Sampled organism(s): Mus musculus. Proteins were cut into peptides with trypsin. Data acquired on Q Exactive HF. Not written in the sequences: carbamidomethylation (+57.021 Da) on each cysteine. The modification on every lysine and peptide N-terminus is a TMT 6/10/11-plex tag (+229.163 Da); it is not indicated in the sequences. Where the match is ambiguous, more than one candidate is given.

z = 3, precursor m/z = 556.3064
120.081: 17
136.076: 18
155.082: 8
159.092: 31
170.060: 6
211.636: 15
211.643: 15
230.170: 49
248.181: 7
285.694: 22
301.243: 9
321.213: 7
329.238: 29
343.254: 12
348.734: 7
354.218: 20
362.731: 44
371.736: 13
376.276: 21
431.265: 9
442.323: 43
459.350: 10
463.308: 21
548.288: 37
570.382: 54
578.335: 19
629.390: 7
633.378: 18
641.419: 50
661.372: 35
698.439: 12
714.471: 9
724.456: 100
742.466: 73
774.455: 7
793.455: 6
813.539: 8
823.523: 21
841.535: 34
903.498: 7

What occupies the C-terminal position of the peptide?
Lysine, symbol K.

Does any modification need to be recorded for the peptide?
No, none.

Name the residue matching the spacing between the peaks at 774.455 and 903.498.
Taking the difference yields 129.043, in agreement with glutamate (E), residue mass 129.043.

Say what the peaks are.
376.276: y1 +K
463.308: y2 +S
578.335: y3 +D
548.288: b4
661.372: b5 +L
774.455: b6 +L
903.498: b7 +E
633.378: a5
159.092: Imm-W
230.170: whole tag

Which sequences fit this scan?
SSSGLLEWDSK
Certainty: 0.99

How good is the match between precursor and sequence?
Compared with the calculated m/z (556.3066), the error amounts to -0.3 ppm.

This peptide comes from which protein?
Heterogeneous nuclear ribonucleoprotein L (Hnrnpl, Q8R081), residues 539 to 549.